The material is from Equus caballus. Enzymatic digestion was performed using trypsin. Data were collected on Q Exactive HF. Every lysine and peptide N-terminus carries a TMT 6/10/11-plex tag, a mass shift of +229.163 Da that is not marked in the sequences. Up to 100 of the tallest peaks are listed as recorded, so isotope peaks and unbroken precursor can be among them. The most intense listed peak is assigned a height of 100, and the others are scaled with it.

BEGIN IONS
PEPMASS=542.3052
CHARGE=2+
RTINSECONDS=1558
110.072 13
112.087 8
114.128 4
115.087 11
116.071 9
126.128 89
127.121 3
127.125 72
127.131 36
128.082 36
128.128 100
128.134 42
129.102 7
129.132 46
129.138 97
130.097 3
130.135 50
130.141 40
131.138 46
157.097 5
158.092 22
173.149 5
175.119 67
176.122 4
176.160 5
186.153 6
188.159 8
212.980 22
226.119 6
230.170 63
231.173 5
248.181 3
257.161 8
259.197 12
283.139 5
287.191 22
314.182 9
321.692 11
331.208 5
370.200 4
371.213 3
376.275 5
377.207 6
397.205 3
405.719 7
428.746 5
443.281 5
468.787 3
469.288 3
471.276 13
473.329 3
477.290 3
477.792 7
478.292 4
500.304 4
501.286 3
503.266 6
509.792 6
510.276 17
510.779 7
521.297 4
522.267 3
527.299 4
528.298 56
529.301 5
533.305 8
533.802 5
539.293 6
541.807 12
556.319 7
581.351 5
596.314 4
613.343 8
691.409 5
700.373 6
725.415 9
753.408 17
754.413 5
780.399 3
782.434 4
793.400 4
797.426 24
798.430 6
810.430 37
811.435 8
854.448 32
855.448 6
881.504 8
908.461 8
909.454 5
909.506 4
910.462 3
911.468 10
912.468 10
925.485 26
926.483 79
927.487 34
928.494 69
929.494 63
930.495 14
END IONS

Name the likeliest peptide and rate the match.
GPSGPQGVR, very high, 99%

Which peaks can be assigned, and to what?
112.087,immonium R-17
126.128,reporter
127.121,reporter
127.125,reporter
127.131,reporter
128.128,reporter
128.134,reporter
129.132,reporter
129.138,reporter
130.135,reporter
130.141,reporter
131.138,reporter
158.092,y1-17
175.119,y1
176.122,y1 isotope
230.170,whole tag
231.173,whole tag isotope
257.161,y2-17
259.197,a1
283.139,int. GPQ
287.191,b1
314.182,y3-17
331.208,y3
443.281,a3
471.276,b3
500.304,a4
528.298,b4
529.301,b4 isotope
533.305,prec-18^2+
533.802,prec-18^2+ isotope
539.293,y5-17
556.319,y5
596.314,y6-17
613.343,y6
700.373,y7
725.415,a6
753.408,b6
754.413,b6 isotope
780.399,y8-17
782.434,a7
793.400,b7-17
797.426,y8
798.430,y8 isotope
810.430,b7
811.435,b7 isotope
881.504,a8
909.506,b8